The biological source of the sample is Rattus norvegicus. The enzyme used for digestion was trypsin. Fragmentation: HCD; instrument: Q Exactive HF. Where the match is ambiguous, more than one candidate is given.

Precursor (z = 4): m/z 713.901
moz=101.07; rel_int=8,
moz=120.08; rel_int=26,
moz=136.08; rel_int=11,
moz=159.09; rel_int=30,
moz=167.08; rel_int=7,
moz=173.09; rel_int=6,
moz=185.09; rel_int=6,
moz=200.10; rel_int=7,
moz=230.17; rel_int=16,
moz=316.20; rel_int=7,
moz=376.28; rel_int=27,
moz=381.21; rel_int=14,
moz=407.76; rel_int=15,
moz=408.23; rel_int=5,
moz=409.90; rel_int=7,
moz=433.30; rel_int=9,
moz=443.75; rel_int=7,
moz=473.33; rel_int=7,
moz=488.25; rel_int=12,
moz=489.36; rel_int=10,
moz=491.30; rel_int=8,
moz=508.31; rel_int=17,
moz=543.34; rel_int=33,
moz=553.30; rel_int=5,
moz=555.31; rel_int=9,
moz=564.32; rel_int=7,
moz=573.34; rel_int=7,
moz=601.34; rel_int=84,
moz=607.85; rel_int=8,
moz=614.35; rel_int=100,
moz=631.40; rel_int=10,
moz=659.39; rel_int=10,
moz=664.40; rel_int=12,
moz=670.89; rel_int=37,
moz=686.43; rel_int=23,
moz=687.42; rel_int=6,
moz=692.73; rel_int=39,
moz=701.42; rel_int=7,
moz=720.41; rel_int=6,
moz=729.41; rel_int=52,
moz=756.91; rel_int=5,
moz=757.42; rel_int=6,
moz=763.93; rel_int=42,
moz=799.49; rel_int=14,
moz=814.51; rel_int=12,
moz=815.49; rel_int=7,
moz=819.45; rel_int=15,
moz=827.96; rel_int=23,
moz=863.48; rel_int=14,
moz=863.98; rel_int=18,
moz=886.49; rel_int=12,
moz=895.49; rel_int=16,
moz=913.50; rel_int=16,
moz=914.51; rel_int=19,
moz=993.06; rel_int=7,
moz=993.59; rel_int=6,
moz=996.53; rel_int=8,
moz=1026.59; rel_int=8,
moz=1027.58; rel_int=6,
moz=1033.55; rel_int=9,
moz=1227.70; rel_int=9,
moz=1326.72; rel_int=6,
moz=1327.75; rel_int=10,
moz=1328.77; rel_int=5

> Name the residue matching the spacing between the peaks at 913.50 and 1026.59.
The interval measures 113.09 and matches leucine or isoleucine (L/I), residue mass 113.08.

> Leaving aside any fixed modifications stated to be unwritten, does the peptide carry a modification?
Yes, record a TMT 6/10/11-plex tag on the N-terminus and a TMT 6/10/11-plex tag on K21.

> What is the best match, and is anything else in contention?
(tmt)-ALEWPSLTAQWLPDVTRPEGK(tmt)
Certainty: 99%

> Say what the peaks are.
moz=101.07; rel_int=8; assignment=Q immonium,
moz=120.08; rel_int=26; assignment=unassigned,
moz=136.08; rel_int=11; assignment=unassigned,
moz=159.09; rel_int=30; assignment=W immonium,
moz=167.08; rel_int=7; assignment=internal PS-H2O,
moz=173.09; rel_int=6; assignment=internal TA,
moz=185.09; rel_int=6; assignment=internal PS,
moz=200.10; rel_int=7; assignment=internal AQ,
moz=230.17; rel_int=16; assignment=tag ion,
moz=316.20; rel_int=7; assignment=unassigned,
moz=376.28; rel_int=27; assignment=y1,
moz=381.21; rel_int=14; assignment=unassigned,
moz=407.76; rel_int=15; assignment=unassigned,
moz=408.23; rel_int=5; assignment=unassigned,
moz=409.90; rel_int=7; assignment=y9+++,
moz=433.30; rel_int=9; assignment=y2,
moz=443.75; rel_int=7; assignment=unassigned,
moz=473.33; rel_int=7; assignment=unassigned,
moz=488.25; rel_int=12; assignment=unassigned,
moz=489.36; rel_int=10; assignment=unassigned,
moz=491.30; rel_int=8; assignment=unassigned,
moz=508.31; rel_int=17; assignment=y7++,
moz=543.34; rel_int=33; assignment=b3,
moz=553.30; rel_int=5; assignment=unassigned,
moz=555.31; rel_int=9; assignment=unassigned,
moz=564.32; rel_int=7; assignment=unassigned,
moz=573.34; rel_int=7; assignment=unassigned,
moz=601.34; rel_int=84; assignment=unassigned,
moz=607.85; rel_int=8; assignment=unassigned,
moz=614.35; rel_int=100; assignment=y9++,
moz=631.40; rel_int=10; assignment=unassigned,
moz=659.39; rel_int=10; assignment=y4,
moz=664.40; rel_int=12; assignment=unassigned,
moz=670.89; rel_int=37; assignment=y10++,
moz=686.43; rel_int=23; assignment=unassigned,
moz=687.42; rel_int=6; assignment=unassigned,
moz=692.73; rel_int=39; assignment=unassigned,
moz=701.42; rel_int=7; assignment=a4,
moz=720.41; rel_int=6; assignment=unassigned,
moz=729.41; rel_int=52; assignment=b4,
moz=756.91; rel_int=5; assignment=unassigned,
moz=757.42; rel_int=6; assignment=unassigned,
moz=763.93; rel_int=42; assignment=y11++,
moz=799.49; rel_int=14; assignment=unassigned,
moz=814.51; rel_int=12; assignment=unassigned,
moz=815.49; rel_int=7; assignment=y5,
moz=819.45; rel_int=15; assignment=y12-NH3++,
moz=827.96; rel_int=23; assignment=y12++,
moz=863.48; rel_int=14; assignment=y13++,
moz=863.98; rel_int=18; assignment=y13++ 13C,
moz=886.49; rel_int=12; assignment=unassigned,
moz=895.49; rel_int=16; assignment=b6-H2O,
moz=913.50; rel_int=16; assignment=b6,
moz=914.51; rel_int=19; assignment=unassigned,
moz=993.06; rel_int=7; assignment=unassigned,
moz=993.59; rel_int=6; assignment=unassigned,
moz=996.53; rel_int=8; assignment=unassigned,
moz=1026.59; rel_int=8; assignment=b7,
moz=1027.58; rel_int=6; assignment=unassigned,
moz=1033.55; rel_int=9; assignment=unassigned,
moz=1227.70; rel_int=9; assignment=y9,
moz=1326.72; rel_int=6; assignment=b10,
moz=1327.75; rel_int=10; assignment=unassigned,
moz=1328.77; rel_int=5; assignment=unassigned

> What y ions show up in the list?
y1, y2, y4, y5, y7, y9, y10, y11, y12 and y13.

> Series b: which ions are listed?
b3, b4, b6, b7 and b10.

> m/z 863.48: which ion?
Identity of m/z 863.48: y13++ - the last 13 residues (AQWLPDVTRPEGK), charge 2+.

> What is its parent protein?
RCG64324 (Rbbp4, A6J5N5), residues 38 to 58; number of other genes with the same peptide: 1.